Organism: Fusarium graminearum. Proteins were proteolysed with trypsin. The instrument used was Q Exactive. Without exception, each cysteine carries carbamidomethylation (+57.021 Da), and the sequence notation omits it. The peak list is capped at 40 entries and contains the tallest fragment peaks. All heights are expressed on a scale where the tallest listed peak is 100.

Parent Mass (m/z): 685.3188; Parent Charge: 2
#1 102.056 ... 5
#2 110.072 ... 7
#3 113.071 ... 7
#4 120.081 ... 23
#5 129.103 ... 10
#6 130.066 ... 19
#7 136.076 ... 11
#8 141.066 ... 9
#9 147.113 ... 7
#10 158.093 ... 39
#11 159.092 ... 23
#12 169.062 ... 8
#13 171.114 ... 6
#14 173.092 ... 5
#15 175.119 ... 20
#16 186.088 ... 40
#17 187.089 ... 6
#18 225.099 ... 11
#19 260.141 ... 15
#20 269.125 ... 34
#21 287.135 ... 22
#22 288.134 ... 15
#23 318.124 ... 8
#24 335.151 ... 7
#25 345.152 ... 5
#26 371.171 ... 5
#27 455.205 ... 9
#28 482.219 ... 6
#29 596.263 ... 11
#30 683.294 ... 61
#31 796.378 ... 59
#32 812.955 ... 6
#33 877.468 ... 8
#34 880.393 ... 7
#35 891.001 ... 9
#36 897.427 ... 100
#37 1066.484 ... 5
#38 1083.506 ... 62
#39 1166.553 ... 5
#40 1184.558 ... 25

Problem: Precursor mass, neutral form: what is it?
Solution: Mass (neutral) 1368.623 Da, computed as (m/z − 1.00728) × 2.

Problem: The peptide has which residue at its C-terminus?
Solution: R (arginine).

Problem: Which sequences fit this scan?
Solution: NATWTLSNFCR
ID confidence: almost certain

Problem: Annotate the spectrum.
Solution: 175.119 y1, 335.151 y2, 482.219 y3, 596.263 y4, 683.294 y5, 796.378 y6, 897.427 y7, 1083.506 y8, 1184.558 y9, 186.088 b2, 287.135 b3, 318.124 y2-NH3, 880.393 y7-NH3, 1066.484 y8-NH3, 1166.553 y9-H2O, 169.062 b2-NH3, 269.125 b3-H2O, 455.205 b4-H2O, 158.093 a2, 173.092 internal-AT, 260.141 internal-TW-CO, 288.134 internal-TW, 120.081 immonium F, 159.092 immonium W, 187.089 b2 isotope

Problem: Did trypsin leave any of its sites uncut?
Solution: None.

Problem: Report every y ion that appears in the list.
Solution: y1, y2, y3, y4, y5, y6, y7, y8 and y9.

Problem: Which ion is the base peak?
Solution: That peak, m/z 897.427, is y7: the last 7 residues (TLSNFCR), charge 1+.

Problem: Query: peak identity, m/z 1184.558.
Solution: The ion observed at m/z 1184.558 is y9. It represents the last 9 residues (TWTLSNFCR), charge 1+.